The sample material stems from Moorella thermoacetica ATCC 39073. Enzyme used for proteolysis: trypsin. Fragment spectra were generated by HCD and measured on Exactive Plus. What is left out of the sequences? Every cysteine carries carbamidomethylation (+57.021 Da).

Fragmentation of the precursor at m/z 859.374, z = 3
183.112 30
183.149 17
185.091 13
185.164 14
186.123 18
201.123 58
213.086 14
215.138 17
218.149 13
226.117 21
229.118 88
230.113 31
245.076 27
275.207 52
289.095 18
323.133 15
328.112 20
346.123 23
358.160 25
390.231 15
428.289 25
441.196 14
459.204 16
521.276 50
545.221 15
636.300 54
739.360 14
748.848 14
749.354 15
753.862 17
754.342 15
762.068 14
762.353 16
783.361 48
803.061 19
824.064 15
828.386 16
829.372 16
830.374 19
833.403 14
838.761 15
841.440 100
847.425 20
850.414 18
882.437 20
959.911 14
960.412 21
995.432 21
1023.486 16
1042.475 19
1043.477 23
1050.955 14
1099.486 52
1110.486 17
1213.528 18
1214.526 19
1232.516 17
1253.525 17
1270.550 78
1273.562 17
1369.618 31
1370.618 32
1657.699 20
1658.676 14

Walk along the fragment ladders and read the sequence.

The precursor appears at m/z 859.374 with charge 3+; its neutral mass is 2575.100 Da.

y fragments, read from the C-terminus, starting with one water and one proton (19.018):
y2 275.207: +256.189 = a mass that would fit K + K
y3 390.231: +115.024 = D
y4 521.276: +131.045 = M
y5 636.300: +115.024 = D
y6 783.361: +147.061 = F
y7 882.437: +99.076 = V
y8 1042.475: +160.038 = C(+57.02)
y9 1099.486: +57.011 = G
y10 1213.528: +114.042 = N
y11 1270.550: +57.022 = G
y12 1369.618: +99.068 = V
y14 1657.699: +288.081 = possibly C(+57.02) + Q (order not shown)
Between the last y ion and the whole peptide (MH+): 918.41 = residues not identified by this step

b series, reading in from the N-terminus, initial value a proton (1.007):
b2 229.118: +228.111 = possibly D + L/I, or E + V, or M + P (order not shown)
b3 358.160: +129.042 = E
b4 459.204: +101.044 = T

From b 459.204, y 1657.699 and the neutral mass: 460.21 = residues not identified by this step

Result: <gap 228.111>ET<gap 460.21><gap 288.081>VGNGCVFDMD<gap 256.189>, incomplete where a mass is shown.

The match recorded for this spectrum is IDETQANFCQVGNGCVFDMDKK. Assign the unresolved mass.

ID accounts for the 228.111 gap (calc. 228.111).
QANF accounts for the 460.21 gap (calc. 460.207).
C[+57.0215]Q accounts for the 288.081 gap (calc. 288.089).
KK accounts for the 256.189 gap (calc. 256.190).
The whole peptide comes to 2575.114 Da, against 2575.100 measured.

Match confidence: 90%
Assigned peaks: 275.207 -> y2; 390.231 -> y3; 521.276 -> y4; 636.300 -> y5; 783.361 -> y6; 882.437 -> y7; 1042.475 -> y8; 1099.486 -> y9; 1213.528 -> y10; 1270.550 -> y11; 1369.618 -> y12; 1657.699 -> y14; 959.911 -> y16(2+); 995.432 -> y17(2+); 229.118 -> b2; 358.160 -> b3; 459.204 -> b4; 1253.525 -> y11-NH3; 1050.955 -> y18-NH3(2+); 441.196 -> b4-H2O; 754.342 -> b7-H2O; 201.123 -> a2; 230.113 -> internal TQ; 245.076 -> internal DE; 289.095 -> internal CQ; 328.112 -> internal DET-H2O; 346.123 -> internal DET; 960.412 -> y16(2+) 13C; 1043.477 -> y8 13C; 1214.526 -> y10 13C; 1370.618 -> y12 13C